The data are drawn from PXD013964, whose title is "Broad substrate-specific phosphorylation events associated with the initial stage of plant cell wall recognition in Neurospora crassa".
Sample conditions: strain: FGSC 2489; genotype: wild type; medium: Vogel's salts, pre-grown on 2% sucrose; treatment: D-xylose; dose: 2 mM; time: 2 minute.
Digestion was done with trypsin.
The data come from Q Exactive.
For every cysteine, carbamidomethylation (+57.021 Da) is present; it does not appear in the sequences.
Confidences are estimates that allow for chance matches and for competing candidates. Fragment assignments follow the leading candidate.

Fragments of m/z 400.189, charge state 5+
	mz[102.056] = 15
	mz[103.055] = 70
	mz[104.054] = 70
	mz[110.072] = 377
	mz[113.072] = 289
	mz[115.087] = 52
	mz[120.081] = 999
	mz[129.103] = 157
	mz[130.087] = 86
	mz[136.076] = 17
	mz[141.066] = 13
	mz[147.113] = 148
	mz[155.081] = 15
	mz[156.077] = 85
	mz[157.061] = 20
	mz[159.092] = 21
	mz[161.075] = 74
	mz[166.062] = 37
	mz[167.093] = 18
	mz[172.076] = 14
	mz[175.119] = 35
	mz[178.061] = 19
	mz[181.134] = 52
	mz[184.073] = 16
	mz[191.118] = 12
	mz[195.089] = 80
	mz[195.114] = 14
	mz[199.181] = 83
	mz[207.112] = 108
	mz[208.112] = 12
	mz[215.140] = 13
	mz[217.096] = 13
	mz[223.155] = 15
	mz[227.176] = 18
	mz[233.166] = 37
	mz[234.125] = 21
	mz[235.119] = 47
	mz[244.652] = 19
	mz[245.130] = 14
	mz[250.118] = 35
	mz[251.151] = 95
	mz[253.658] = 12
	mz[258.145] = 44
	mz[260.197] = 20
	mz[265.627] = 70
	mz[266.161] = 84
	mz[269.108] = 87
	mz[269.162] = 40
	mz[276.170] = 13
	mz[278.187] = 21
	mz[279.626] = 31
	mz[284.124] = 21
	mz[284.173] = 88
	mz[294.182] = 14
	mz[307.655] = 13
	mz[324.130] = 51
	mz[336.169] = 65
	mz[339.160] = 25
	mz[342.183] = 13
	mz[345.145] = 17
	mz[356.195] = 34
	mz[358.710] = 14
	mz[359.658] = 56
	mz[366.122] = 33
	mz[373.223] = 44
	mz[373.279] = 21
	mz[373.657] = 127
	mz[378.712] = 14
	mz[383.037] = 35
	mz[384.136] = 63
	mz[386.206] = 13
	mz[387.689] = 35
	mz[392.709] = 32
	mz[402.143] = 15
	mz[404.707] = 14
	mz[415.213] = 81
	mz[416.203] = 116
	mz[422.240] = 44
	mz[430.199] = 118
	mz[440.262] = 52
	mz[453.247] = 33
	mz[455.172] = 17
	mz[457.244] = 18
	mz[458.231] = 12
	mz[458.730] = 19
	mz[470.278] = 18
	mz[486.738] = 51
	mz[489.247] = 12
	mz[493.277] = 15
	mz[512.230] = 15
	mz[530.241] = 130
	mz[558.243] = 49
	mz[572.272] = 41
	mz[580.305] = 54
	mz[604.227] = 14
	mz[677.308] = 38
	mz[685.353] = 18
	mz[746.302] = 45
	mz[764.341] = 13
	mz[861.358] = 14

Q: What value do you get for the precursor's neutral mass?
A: It comes to 1995.909 Da, via (m/z − 1.00728) × 5.

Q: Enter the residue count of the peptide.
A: The peptide is 17 residues long.

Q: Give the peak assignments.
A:
102.056 → immonium E
104.054 → immonium M
110.072 → immonium H
120.081 → immonium F
129.103 → y1-H2O
130.087 → y1-NH3
147.113 → y1
161.075 → a2
167.093 → internal-GH-CO
195.089 → internal-GH
199.181 → internal-LL-CO
208.112 → y3 2+
223.155 → internal-HL-CO
227.176 → internal-LL
235.119 → internal-PH
251.151 → internal-HL
265.627 → y4 2+
266.161 → y2-H2O
269.108 → internal-MH
284.173 → y2
324.130 → internal-GHE
339.160 → y5 2+
373.657 → b7 2+
384.136 → internal-DMH
415.213 → y3
430.199 → b8 2+
455.172 → internal-MGHE
486.738 → b9 2+
512.230 → y4-H2O
530.241 → y4
677.308 → y5
746.302 → b7
764.341 → y6
861.358 → y7-NH3

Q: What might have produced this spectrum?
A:
  GMGHEPHLLFNSFDMHK (near certain)

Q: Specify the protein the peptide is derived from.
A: Acetyl-CoA hydrolase (acu-8, P15937), residues 496 to 512.

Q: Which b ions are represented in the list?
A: b7, b8 and b9.